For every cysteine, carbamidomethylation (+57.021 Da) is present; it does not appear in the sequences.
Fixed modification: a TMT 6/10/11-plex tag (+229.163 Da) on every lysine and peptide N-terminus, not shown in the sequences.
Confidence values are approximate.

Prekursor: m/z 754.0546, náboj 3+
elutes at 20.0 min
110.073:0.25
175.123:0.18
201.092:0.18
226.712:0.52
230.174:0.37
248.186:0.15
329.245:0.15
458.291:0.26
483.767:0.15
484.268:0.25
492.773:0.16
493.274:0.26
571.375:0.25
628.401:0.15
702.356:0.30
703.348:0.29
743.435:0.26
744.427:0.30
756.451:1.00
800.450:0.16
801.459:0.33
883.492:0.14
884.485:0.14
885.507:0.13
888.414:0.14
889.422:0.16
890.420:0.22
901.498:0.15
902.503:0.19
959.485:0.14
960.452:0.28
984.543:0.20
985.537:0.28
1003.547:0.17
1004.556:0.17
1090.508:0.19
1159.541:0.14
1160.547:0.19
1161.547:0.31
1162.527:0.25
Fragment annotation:
- y1, 175.123
- y6, 702.356
- y8, 888.414
- y11, 1159.541
- b1, 329.245
- b2, 458.291
- b3, 571.375
- b4, 628.401
- b5, 743.435
- b6, 800.450
- b7, 901.498
- b7-H2O, 883.492
- b8-H2O, 984.543
- immonium H, 110.073
- tag ion, 230.174
- b7-H2O 13C, 884.485
- y8 13C, 889.422
- y11 13C, 1160.547
First choice: VELGDGTTVAEAADSHTMAR
Confidence in the match: very strong, 99%
Formula: C90[13C]4H155N26[15N]O35S
Bond coverage: 11 of 19
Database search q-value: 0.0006
Precursor neutral mass: 2259.142 Da
Order not fixed by the main ion series: T8-V9, A10-A12, A13-D14, S15-A19

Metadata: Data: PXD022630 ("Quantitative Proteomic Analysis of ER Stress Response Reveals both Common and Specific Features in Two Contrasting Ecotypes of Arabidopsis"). Taxon: Arabidopsis thaliana. Conditions of this sample: material: whole seedlings. The digesting enzyme was trypsin. The fragmentation method was HCD, and the measurements were made on Q Exactive.